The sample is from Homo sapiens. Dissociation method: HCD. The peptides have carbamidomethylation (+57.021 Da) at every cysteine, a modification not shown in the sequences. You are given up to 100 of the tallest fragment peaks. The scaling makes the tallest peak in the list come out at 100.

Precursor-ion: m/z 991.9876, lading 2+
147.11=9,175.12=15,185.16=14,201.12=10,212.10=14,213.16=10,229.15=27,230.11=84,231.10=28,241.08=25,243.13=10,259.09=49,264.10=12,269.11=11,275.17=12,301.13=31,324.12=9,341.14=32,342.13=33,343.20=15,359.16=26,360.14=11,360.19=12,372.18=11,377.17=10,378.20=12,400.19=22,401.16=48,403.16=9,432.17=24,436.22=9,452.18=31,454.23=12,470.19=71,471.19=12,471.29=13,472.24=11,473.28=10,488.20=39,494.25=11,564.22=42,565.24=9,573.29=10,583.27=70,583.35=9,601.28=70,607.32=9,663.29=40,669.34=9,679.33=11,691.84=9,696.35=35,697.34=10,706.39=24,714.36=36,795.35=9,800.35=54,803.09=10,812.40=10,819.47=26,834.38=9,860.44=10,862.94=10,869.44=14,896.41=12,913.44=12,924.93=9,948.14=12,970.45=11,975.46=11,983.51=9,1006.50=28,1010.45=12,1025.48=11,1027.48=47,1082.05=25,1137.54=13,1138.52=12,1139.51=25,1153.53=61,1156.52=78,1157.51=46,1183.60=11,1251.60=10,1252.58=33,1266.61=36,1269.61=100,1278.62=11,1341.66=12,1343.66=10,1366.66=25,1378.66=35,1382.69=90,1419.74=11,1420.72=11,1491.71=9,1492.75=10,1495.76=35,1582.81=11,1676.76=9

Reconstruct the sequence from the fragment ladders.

Converting the precursor at m/z 991.9876 (2+) to neutral mass gives 1981.961 Da.

y ladder as read from the C-terminus, with water plus a proton (19.018) as the base:
y2 264.10: +245.08 = a gap that fits M + N (order open)
y3 401.16: +137.06 = H
y4 564.22: +163.06 = Y
y5 663.29: +99.07 = V
y6 800.35: +137.06 = H
y7 913.44: +113.09 = L/I
y8 1027.48: +114.04 = N
y9 1156.52: +129.04 = E
y10 1269.61: +113.09 = L/I
y11 1382.69: +113.08 = L/I
y12 1495.76: +113.07 = L/I
Whole peptide (MH+) minus the last y ion: 487.21 = a stretch that the mass alone does not identify

b series (read from the N-terminus; start 1.007, a proton):
b2 259.09: +258.08 = possibly E + E
b3 360.14: +101.05 = T
b4 488.20: +128.06 = Q
b5 601.28: +113.08 = L/I
b6 714.36: +113.08 = L/I
b? 1183.60: +469.24 = a stretch that the mass alone does not identify
b? 1419.74: +236.14 = a gap that fits H + V (order open)
b? 1582.81: +163.07 = Y
Gap from the last b ion to MH+ - H2O: 382.15 = a stretch that the mass alone does not identify

These singly charged ions give only part of the sequence: {258.08}TQLLLENLHVYH{245.08}. Leu and Ile weigh the same, so both are written L.

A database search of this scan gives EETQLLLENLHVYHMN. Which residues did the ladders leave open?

258.08 = EE (calculated 258.085)
245.08 = MN (calculated 245.083)
The peptide's calculated mass is 1981.957 Da.

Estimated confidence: 0.99
Peak identities:
y2+: 264.10
y3+: 401.16
y4+: 564.22
y5+: 663.29
y6+: 800.35
y7+: 913.44
y8+: 1027.48
y9+: 1156.52
y10+: 1269.61
y11+: 1382.69
y11++: 691.84
y12+: 1495.76
y13++: 812.40
y14++: 862.94
b2+: 259.09
b3+: 360.14
b4+: 488.20
b5+: 601.28
b6+: 714.36
b10+: 1183.60
b12+: 1419.74
b13+: 1582.81
b14++: 860.44
y7-NH3+: 896.41
y8-NH3+: 1010.45
y9-H2O+: 1138.52
y9-NH3+: 1139.51
y10-H2O+: 1251.60
y10-NH3+: 1252.58
b2-H2O+: 241.08
b3-H2O+: 342.13
b4-H2O+: 470.19
b5-H2O+: 583.27
b6-H2O+: 696.35
b6-NH3+: 697.34
a2+: 231.10
a5+: 573.29
int(TQ-H2O): 212.10
int(TQ): 230.11
int(LE): 243.13
int(HM): 269.11
int(YH): 301.13
int(ETQ-H2O): 341.14
int(TQL): 343.20
int(ETQ): 359.16
int(HVY): 400.19
int(YHM): 432.17
int(ETQL): 472.24